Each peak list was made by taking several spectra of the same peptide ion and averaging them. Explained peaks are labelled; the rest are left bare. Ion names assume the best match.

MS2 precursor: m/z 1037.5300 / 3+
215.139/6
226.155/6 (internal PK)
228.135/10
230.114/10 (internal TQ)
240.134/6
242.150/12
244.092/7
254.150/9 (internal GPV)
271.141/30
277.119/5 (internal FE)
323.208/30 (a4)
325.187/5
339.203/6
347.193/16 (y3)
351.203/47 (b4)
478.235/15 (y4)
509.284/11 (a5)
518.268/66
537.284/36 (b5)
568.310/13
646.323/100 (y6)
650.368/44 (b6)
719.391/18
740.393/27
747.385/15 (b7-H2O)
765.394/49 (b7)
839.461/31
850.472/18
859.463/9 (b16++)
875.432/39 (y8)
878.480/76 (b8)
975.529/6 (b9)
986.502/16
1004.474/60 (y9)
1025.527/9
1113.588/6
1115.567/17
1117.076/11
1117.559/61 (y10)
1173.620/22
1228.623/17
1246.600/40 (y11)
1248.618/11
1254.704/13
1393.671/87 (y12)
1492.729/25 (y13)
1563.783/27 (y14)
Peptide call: PGPVWIDIPKDVQ(deam)TAVFEIETQPAMAEK (99%)
Modified residues: deamidation on Q13
Formula: C142H220N32O44S
Calculated monoisotopic mass: 3109.5682 Da
Explained intensity: 69%

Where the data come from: Derived from Escherichia coli. The fragmentation method was HCD.